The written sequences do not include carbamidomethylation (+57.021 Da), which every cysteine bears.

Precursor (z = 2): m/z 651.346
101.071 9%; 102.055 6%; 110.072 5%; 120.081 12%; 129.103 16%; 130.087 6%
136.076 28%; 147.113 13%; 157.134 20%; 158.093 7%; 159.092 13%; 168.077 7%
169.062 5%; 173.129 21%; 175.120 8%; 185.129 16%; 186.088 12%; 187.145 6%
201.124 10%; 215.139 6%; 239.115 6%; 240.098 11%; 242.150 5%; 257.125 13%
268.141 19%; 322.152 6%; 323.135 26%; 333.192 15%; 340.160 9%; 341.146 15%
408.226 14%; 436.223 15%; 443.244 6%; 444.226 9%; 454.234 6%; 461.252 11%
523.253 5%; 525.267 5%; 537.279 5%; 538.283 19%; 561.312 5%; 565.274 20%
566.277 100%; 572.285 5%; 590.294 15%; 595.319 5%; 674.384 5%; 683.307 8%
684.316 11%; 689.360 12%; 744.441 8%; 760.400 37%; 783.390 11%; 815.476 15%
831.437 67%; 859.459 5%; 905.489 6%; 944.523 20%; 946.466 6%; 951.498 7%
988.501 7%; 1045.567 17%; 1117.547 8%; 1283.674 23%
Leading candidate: QGATIAAVEQWK - confident
Calculated monoisotopic mass: 1300.6776 Da
Matched intensity: 49%
Cleavages seen: 10 of 11
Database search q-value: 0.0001
From protein: Large ribosomal subunit protein mL60 (BJF96_g1696, A0A2J8D6B2)
Location: 52-63
Neutral mass: 1300.677 Da
Residues the ladder does not order: Q1-G2
What each peak is: [(101.071, "a1"), (102.055, "immonium E"), (129.103, "y1-H2O"), (130.087, "y1-NH3"), (147.113, "y1"), (157.134, "IA-CO internal"), (158.093, "a2"), (159.092, "immonium W"), (168.077, "b2-H2O"), (169.062, "b2-NH3"), (185.129, "IA internal"), (186.088, "b2"), (187.145, "TI-CO internal"), (215.139, "TI internal"), (239.115, "b3-H2O"), (240.098, "b3-NH3"), (242.150, "AAV internal"), (257.125, "b3"), (333.192, "y2"), (340.160, "b4-H2O"), (341.146, "b4-NH3"), (444.226, "y3-NH3"), (454.234, "b5-NH3"), (461.252, "y3"), (525.267, "b6-NH3"), (572.285, "y4-H2O"), (590.294, "y4"), (595.319, "b7-H2O"), (689.360, "y5"), (760.400, "y6"), (831.437, "y7"), (944.523, "y8"), (951.498, "b10-H2O"), (1045.567, "y9")]

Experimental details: The sample was taken from Verticillium dahliae JR2. Sample details: strain: JR2; material: mycelium; medium: potato dextrose medium; time: 72 h growth; extract: GFP-Trap affinity pull-down. Digested with trypsin. The peptides were measured on Q Exactive HF. Where isotope peaks gave a fragment's charge, it was converted to its singly charged m/z.